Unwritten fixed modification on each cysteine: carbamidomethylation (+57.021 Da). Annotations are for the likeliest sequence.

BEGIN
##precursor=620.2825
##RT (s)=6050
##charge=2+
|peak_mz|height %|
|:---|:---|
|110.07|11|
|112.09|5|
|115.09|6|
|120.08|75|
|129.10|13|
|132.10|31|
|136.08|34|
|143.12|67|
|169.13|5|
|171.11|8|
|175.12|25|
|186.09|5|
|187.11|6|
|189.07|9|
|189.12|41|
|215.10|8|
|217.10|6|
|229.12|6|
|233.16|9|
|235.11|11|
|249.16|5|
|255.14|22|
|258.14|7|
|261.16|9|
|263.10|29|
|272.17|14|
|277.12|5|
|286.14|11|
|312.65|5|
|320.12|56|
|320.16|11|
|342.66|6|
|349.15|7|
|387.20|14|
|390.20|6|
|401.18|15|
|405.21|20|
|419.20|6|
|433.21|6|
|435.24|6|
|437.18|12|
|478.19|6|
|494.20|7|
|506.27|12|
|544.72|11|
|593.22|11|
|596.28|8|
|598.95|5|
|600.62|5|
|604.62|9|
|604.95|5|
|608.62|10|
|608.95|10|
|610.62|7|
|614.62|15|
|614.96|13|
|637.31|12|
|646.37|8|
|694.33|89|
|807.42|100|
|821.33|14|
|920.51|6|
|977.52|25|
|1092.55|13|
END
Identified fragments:
y(1) +L	132.10
y(2) +G	189.12
y(3) +M	320.16
b(3) +YGQ	349.15
b(4) +E	478.19
b(5) +D	593.22
b(7) +ID	821.33
y(2)-H2O	171.11
imm(Y)	136.08
Candidate: YGQEDIDVMGL
Est. probability: 90%
PTMs: none
Calculated mass: 1238.5489 Da
Matched intensity: 15%
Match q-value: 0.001
Protein match: S-arrestin (SAG, P08168)
Location: 67-77
Species: Bos taurus
Precursor neutral mass: 1238.550 Da
Residues the ladder does not order: Y1-Q3, I6-D7

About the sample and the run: Species of origin: Bos taurus. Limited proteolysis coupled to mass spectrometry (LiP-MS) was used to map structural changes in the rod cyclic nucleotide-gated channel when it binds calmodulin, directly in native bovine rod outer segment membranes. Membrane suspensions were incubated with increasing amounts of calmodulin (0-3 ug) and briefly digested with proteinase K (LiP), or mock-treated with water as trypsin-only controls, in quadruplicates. The sample: material: rod outer segment membranes. The digest was prepared with trypsin. Mass spectrometer: Orbitrap Exploris 480. Fragmentation method: HCD.